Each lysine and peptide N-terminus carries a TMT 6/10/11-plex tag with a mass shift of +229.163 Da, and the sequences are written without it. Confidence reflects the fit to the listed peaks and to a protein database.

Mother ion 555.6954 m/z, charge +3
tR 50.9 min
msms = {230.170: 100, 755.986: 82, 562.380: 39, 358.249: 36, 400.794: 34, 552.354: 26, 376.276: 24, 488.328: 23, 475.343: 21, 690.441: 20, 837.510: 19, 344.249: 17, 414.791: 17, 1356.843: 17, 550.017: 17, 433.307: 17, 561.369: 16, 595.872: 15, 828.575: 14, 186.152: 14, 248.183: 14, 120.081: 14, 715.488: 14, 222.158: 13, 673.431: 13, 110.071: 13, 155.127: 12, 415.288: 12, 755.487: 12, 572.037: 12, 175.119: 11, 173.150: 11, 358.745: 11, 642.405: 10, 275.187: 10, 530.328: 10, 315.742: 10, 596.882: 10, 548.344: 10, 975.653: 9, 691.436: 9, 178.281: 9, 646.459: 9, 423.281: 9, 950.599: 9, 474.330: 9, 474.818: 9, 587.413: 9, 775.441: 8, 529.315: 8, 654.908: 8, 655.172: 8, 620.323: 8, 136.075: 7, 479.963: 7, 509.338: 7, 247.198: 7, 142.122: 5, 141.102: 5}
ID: KAGIFQSVK [99%]
PTMs: only the fixed ones
Monoisotopic mass: 1664.0594 Da
Intensity explained: 44%
Backbone bonds with an ion: 6 of 8
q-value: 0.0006
Protein match: Cytochrome c oxidase subunit 6C (COX6C, P09669)
Location: 67-75
Order not shown by the fragments: K1-G3
Ions assigned: 120.08 (immonium F), 230.17 (intact tag), 358.25 (b3++), 376.28 (y1), 414.79 (b4++), 475.34 (y2), 488.33 (b5++), 550.02 (precursor-NH3+++), 552.35 (b6++), 562.38 (y3), 595.87 (b7++), 690.44 (y4), 715.49 (b3), 828.58 (b4), 837.51 (y5), 950.60 (y6), 975.65 (b5)

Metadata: Species in the dataset: Homo sapiens and Rattus norvegicus. Digested with Arg-C. Spectra were acquired by HCD fragmentation; the instrument was Orbitrap Fusion Lumos.